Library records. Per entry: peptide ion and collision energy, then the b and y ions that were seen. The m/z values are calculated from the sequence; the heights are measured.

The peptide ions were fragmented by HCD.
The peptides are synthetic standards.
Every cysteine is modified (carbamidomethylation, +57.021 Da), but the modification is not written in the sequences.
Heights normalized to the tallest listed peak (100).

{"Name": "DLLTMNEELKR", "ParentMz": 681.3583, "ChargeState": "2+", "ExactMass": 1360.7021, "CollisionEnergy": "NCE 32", "mz_values": [175.119, 229.118, 303.214, 342.202, 394.717, 416.298, 443.250, 460.237, 510.761, 545.341, 567.303, 623.845, 674.383, 788.426, 919.467, 1020.514, 1133.598], "intensity_values": [29, 79, 4, 20, 6, 6, 17, 11, 29, 9, 31, 6, 12, 42, 55, 100, 25], "annotation": ["y1", "b2", "y2", "b3", "y6++", "y3", "b4", "y7++", "y8++", "y4", "y9++", "y10++", "y5", "y6", "y7", "y8", "y9"]}

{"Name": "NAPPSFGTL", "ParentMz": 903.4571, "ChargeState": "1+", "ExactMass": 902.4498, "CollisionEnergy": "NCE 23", "mz_values": [283.140, 467.225, 614.293, 621.324, 671.315, 718.377, 772.362, 789.414], "intensity_values": [2, 1, 8, 3, 3, 100, 6, 3], "annotation": ["b3", "b5", "b6", "y6", "b7", "y7", "b8", "y8"]}

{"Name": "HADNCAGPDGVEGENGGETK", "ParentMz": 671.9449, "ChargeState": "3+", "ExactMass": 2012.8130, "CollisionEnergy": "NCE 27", "mz_values": [147.113, 209.103, 248.160, 299.606, 335.124, 491.246, 498.185, 598.204, 605.289, 644.786, 669.241, 673.297, 726.262, 791.353, 903.366, 920.396, 938.342, 995.364, 1076.485, 1094.432, 1191.512], "intensity_values": [10, 13, 8, 10, 8, 13, 25, 17, 18, 29, 44, 10, 72, 79, 15, 100, 11, 62, 15, 22, 10], "annotation": ["y1", "b2", "y2", "b5++", "b6++", "y5", "b10++", "b5", "y6", "y13++", "b6", "y14++", "b7", "y8", "y18++", "y9", "b9", "b10", "y11", "b11", "y12"]}

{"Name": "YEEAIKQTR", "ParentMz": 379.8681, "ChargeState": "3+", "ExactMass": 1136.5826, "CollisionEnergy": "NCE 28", "mz_values": [175.119, 202.616, 266.664, 276.167, 293.113, 323.206, 358.724, 404.225, 422.156, 423.246, 487.767, 493.193, 532.320, 645.404, 716.441, 845.484], "intensity_values": [6, 1, 15, 15, 16, 14, 32, 49, 6, 56, 100, 6, 61, 18, 17, 1], "annotation": ["y1", "y3++", "y4++", "y2", "b2", "y5++", "y6++", "y3", "b3", "y7++", "y8++", "b4", "y4", "y5", "y6", "y7"]}

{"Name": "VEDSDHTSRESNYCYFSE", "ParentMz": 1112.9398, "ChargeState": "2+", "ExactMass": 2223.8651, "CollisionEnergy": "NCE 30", "mz_values": [229.118, 235.092, 382.161, 546.204, 679.284, 683.263, 760.816, 784.311, 840.831, 922.363, 995.897, 1156.487, 1354.537, 1357.562, 1441.569, 1520.625, 1680.655], "intensity_values": [11, 26, 10, 10, 35, 10, 45, 9, 100, 43, 25, 11, 12, 14, 17, 17, 10], "annotation": ["b2", "y2", "y3", "b5", "b12++", "b6", "b13++", "b7", "b14++", "b15++", "b16++", "b10", "y10", "b12", "y11", "b13", "b14"]}